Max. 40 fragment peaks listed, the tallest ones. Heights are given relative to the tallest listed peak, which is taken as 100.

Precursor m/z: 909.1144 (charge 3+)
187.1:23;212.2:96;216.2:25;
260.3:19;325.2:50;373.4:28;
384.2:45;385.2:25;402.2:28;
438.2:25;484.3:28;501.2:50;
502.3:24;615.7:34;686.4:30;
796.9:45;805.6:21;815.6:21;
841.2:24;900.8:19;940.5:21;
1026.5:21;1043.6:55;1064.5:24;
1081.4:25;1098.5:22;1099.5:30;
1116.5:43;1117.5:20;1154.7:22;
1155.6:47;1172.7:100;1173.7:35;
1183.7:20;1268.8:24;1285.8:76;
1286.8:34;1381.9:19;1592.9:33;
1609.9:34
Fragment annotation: nothing assigned
Best match: no reliable match
Observed mass: 2724.321 Da

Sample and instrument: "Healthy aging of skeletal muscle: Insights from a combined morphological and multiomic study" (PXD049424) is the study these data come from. The sample derives from Homo sapiens. Proteins were cut into peptides with trypsin. Spectra from Orbitrap Fusion Lumos, fragmentation method HCD. Fragment masses are of low resolution, good to about 0.5 m/z.